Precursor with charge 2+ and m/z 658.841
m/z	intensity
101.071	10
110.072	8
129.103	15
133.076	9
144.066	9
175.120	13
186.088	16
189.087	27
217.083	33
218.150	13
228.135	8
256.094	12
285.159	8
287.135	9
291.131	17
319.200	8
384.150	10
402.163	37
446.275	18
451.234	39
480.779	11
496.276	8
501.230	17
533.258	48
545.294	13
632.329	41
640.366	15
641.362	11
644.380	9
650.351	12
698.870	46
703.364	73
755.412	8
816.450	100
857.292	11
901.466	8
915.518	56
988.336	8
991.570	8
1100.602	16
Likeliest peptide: DTGQVLAVGEEAK (confident)
Mods: none; Calculated mass: 1315.6620 Da; Intensity explained: 65%; Cleavages seen: 7 of 12; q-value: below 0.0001; Observed mass: 1315.667 Da; Order not shown by the fragments: D1-T2, G3-Q4, G9-E11, A12-K13
Fragment annotation: immonium Q (101.071), y1-H2O (129.103), GQ internal (186.088), a2 (189.087), b2 (217.083), y2 (218.150), QV internal (228.135), b3-H2O (256.094), GQV internal (285.159), TGQ internal (287.135), b4-H2O (384.150), b4 (402.163), b5 (501.230), y5 (533.258), y6 (632.329), y7 (703.364), y8 (816.450), y9 (915.518), y11 (1100.602)

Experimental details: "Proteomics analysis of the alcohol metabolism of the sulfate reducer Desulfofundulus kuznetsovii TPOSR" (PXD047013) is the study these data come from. The sample analysed here came from Desulfofundulus sp. TPOSR. Conditions of this sample: strain: TPOSR (DSM 110707); genome: GCF_011393055.1; material: cells; treatment: lactate (20 mM) as electron donor; time: mid-exponential phase. The digestion used trypsin. The measurements used Orbitrap Exploris 480 as the mass spectrometer and HCD for fragmentation.